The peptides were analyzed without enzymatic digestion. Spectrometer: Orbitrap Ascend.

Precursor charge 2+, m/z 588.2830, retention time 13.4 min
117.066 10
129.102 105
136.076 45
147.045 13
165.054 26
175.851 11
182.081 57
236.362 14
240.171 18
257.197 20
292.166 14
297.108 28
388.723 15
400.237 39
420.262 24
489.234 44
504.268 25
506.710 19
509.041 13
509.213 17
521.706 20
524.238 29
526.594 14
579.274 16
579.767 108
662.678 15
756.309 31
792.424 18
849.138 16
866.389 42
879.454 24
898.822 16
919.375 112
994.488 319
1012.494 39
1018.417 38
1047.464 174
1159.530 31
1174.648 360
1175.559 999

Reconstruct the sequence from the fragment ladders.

The 2+ precursor ion, m/z 588.2830, has neutral mass 1174.551 Da.

The y series is read from the C-terminus and starts from water plus a proton (19.018):
y1 182.081: +163.063 = Y
y2 297.108: +115.027 = D
y ion 756.309: +459.201 = an unresolved gap
y ion 919.375: +163.066 = Y
y ion 1047.464: +128.089 = K
Mass difference, last y ion to MH+: 128.09 = K

The b series is read from the N-terminus and starts from a proton (1.007):
b2 257.197: +256.190 = possibly K + K
b3 420.262: +163.065 = Y
b ion 792.424: +372.162 = possibly W + W
b ion 879.454: +87.030 = S
b ion 994.488: +115.034 = D
From the end of the b ladder to the whole peptide (MH+, less water): 163.06 = Y

Result: KKY[372.162 Da]SDY, incomplete where a mass is shown.

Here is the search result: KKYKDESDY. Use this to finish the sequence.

- KDE: calculated 372.164, observed 372.162
Whole peptide: calculated 1174.551 Da, measured 1174.551.

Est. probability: 99%
Peaks accounted for: 1175.559 parent, 994.488 b8, 1047.464 y8, 919.375 y7, 579.767 parent-NH3^2+, 182.081 y1, 136.076 imm(Y), 489.234 b8-NH3^2+, 756.309 y6, 524.238 y8^2+, 297.108 y2, 420.262 b3, 879.454 b7, 257.197 b2, 240.171 b2-NH3, 792.424 b6, 579.274 parent-H2O^2+